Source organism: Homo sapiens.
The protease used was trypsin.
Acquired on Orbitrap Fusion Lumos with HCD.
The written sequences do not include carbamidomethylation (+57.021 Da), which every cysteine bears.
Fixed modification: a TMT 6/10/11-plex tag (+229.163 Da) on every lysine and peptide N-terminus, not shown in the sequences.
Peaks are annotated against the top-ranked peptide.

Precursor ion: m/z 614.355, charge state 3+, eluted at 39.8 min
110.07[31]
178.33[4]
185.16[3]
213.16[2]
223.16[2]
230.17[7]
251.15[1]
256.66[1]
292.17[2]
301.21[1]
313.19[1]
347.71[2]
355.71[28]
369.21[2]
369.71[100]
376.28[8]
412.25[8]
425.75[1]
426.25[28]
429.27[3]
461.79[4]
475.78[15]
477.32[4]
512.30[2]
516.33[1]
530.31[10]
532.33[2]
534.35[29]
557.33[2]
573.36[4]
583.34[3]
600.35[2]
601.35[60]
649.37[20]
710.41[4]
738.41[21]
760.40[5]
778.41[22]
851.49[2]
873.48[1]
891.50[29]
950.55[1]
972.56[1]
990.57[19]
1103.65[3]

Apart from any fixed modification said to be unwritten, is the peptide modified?
No modifications to list.

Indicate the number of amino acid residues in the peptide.
Its length is 13 residues.

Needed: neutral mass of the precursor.
The m/z less the proton mass (1.00728), all multiplied by 3, is 1840.043 Da.

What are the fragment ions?
y1 +K = 376.28, y2 +T = 477.32, y3 +G = 534.35, y4 +D = 649.37, y5 +E = 778.41, y6 +L = 891.50, y7 +V = 990.57, y8 +I = 1103.65, b1 +A = 301.21, b2 +Q = 429.27, b3 +T = 530.31, b4 +A = 601.35, b5 +H = 738.41, b5^2 = 369.71, b6 +I = 851.49, b6^2 = 426.25, b7 +V = 950.55, b7^2 = 475.78, b8^2 +L = 532.33, y3-18 = 516.33, y5-18 = 760.40, y6-18 = 873.48, y7-18 = 972.56, b3-18 = 512.30, b4-18 = 583.34, a4 = 573.36, a5 = 710.41, int(IV-28) = 185.16, int(IV) = 213.16, int(HI-28) = 223.16, int(HI) = 251.15, H immonium = 110.07, cleaved tag = 230.17

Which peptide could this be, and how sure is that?
AQTAHIVLEDGTK
Confidence in the match: firm, 99%
Competing matches: none found

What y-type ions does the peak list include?
y1, y2, y3, y4, y5, y6, y7 and y8.

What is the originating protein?
Carbamoyl-phosphate synthase [ammonia], mitochondrial (CPS1, P31327), residues 43 to 55.

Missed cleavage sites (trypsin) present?
Missed sites: 0.